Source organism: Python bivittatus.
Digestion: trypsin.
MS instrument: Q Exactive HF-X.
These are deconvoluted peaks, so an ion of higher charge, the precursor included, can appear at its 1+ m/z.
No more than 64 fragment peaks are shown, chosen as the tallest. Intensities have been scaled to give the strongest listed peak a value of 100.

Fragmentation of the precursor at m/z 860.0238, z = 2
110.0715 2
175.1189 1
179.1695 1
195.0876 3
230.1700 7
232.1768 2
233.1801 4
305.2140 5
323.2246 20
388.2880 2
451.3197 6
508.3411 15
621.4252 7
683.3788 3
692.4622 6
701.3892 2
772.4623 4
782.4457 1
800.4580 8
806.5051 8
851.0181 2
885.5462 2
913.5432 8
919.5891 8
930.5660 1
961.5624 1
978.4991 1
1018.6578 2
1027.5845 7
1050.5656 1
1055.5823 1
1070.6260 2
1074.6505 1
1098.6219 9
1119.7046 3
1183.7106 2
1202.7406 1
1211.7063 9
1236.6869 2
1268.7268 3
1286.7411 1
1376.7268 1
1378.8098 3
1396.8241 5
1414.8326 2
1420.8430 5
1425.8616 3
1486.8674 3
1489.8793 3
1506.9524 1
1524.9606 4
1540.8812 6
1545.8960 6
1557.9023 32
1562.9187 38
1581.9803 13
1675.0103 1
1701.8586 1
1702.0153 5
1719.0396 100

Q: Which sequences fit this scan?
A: (tmtpro)-HGTTVLNALGK(tmtpro), 0.99

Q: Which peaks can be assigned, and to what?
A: y1 (451.3197); y2 (508.3411); y3 (621.4252); y4 (692.4622); y5 (806.5051); y6 (919.5891); y7 (1018.6578); y8 (1119.7046); b4 (701.3892); b5 (800.4580); b6 (913.5432); b7 (1027.5845); b8 (1098.6219); b9 (1211.7063); b10 (1268.7268); y9-H2O (1202.7406); b4-H2O (683.3788); b5-H2O (782.4457); a5 (772.4623); a6 (885.5462); a8 (1070.6260); a9 (1183.7106); prec-H2O++ (851.0181); prec (1719.0396); immonium H (110.0715); whole tag (305.2140)

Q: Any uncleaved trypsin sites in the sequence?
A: None.

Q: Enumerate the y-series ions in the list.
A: y1, y2, y3, y4, y5, y6, y7 and y8.

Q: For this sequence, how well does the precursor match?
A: The error is -0.3 ppm, given a calculated m/z of 860.0241.